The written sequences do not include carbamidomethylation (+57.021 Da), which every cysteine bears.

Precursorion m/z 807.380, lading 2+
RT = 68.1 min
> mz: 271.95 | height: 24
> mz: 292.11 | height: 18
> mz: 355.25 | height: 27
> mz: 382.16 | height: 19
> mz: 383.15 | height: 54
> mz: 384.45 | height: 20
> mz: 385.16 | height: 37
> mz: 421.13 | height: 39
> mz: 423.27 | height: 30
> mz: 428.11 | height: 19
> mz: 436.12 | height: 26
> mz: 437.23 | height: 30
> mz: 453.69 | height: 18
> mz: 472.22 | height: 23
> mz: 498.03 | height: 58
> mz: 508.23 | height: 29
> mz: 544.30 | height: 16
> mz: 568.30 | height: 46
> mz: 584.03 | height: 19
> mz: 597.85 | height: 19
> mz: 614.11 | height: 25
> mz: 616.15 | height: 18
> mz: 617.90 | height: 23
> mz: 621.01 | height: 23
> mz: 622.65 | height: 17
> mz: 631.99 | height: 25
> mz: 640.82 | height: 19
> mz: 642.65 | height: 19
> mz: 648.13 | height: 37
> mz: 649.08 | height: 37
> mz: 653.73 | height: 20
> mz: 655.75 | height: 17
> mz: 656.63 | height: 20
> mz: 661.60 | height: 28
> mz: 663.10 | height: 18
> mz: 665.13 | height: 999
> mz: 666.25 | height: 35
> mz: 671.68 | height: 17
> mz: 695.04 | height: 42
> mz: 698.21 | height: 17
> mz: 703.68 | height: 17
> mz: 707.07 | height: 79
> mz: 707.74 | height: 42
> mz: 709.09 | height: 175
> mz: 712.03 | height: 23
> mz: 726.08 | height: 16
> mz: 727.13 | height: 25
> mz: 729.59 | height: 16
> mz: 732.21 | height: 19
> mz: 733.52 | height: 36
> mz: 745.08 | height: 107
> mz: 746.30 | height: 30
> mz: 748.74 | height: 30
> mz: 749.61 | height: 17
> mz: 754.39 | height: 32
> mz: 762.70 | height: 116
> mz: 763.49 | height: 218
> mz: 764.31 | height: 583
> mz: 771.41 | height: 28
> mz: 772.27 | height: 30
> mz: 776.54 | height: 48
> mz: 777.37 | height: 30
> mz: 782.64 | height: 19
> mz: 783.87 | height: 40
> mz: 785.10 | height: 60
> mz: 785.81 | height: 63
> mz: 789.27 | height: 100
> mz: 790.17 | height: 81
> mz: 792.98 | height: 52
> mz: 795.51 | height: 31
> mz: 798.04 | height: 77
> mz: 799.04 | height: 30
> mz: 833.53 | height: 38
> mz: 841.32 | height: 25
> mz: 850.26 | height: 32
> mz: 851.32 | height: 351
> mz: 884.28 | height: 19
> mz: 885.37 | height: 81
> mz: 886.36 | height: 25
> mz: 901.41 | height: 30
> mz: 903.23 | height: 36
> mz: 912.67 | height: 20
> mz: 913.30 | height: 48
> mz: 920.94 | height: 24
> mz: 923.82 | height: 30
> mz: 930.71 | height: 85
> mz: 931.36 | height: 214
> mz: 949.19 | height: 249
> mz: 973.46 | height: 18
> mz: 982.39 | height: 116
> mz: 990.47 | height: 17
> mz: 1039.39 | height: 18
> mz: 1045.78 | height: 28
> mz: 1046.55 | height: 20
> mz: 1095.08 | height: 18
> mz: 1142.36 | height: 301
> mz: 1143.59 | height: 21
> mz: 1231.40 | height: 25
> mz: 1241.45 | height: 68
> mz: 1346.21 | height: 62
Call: SLTAVCMWPGQDSR[Label:13C(6)] - very strong
Mods: a heavy SILAC label on R14
Formula: C61[13C]6H106N20O22S2
Calculated mass: 1612.7433 Da
Intensity explained: 49%
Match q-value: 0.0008
Species: Mus musculus
Residues whose order the peaks leave open: L2-A4, G10-Q11, D12-R14
Labelled peaks:
ion	m/z
b4-H2O	355.25
y3	383.15
b5	472.22
y5	568.30
b6-H2O	614.11
y6	665.13
y6 iso1	666.25
y13^2+	764.31
y7	851.32
b8-H2O	931.36
b8	949.19
y8	982.39
y9	1142.36
b11	1231.40
y10	1241.45

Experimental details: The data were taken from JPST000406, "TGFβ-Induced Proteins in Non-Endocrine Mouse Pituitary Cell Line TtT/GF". The specimen is from Mus musculus. Sample details: strain: TtT/GF; material: cultured cells; silac mix: vehicle (light) and TGFβ (heavy); fraction: fraction 8. Protease used: trypsin. Spectra from LTQ Orbitrap. Low-resolution MS/MS; allow 0.5 m/z on fragment masses.